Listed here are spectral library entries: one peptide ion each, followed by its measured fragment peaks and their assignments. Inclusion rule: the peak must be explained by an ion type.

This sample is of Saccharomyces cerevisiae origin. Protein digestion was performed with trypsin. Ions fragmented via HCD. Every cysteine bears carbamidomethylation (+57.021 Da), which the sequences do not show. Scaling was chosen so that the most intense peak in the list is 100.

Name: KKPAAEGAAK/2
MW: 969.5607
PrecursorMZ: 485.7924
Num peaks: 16
84.081 77 Imm-K-NH3
101.108 8 a(1)
129.103 84 y(1)-H2O
130.087 8 y(1)-NH3
147.114 27 y(1)
218.152 9 y(2)
240.173 7 b(2)-NH3
257.200 19 b(2)
346.212 6 y(4)
357.696 17 y(8)^2
421.745 7 y(9)^2
475.256 6 y(5)
497.241 8 internal PAAEGA
546.292 5 y(6)
617.329 6 y(7)
714.385 100 y(8)
Estimated probability: 0.99